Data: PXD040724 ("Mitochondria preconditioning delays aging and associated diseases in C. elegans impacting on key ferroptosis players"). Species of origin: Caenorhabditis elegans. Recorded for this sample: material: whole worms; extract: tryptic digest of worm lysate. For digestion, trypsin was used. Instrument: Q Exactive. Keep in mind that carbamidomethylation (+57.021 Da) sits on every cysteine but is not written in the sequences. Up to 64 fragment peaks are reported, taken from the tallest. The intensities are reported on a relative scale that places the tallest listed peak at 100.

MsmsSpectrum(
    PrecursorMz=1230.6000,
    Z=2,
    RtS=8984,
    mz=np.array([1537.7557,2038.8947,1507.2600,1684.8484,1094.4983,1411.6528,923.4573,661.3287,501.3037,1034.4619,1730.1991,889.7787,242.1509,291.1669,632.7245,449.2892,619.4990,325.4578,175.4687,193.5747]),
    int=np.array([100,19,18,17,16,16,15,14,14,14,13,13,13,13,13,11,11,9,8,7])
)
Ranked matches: {"VYGTIQNFPAFQTAFNCPLGSK": 0.60}
Neutral mass: 2459.185 Da
Ions assigned: 242.1509 (internal IQ), 291.1669 (y3+), 501.3037 (y5+), 661.3287 (y6+), 923.4573 (b8+), 1537.7557 (y14+), 1684.8484 (y15+)